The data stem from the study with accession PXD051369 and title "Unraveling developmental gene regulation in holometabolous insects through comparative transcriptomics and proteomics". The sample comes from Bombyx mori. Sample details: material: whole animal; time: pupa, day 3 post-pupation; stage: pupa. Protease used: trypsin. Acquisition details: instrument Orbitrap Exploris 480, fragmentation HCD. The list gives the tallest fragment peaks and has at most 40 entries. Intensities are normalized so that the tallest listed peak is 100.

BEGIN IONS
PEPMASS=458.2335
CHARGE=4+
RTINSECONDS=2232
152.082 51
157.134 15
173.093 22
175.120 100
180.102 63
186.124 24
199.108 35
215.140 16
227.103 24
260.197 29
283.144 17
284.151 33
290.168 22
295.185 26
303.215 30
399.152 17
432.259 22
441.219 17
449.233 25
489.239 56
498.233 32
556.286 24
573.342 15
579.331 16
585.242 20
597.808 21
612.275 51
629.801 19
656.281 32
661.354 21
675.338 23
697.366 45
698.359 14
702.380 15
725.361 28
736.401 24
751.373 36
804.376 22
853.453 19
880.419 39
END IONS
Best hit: RPEDNLKPEGDFEKR 99%
Share of listed intensity explained: 44%
Bond coverage: 10 of 14
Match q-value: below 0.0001
Neutral mass: 1828.905 Da
Peaks accounted for: 175.120 y1 | 489.239 y8(2+) | 612.275 b5 | 697.366 a6 | 880.419 y7 | 751.373 y6 | 498.233 b4 | 303.215 y2 | 725.361 b6 | 432.259 y3 | 290.168 y4(2+) | 853.453 b7 | 399.152 internal PEGD | 579.331 y4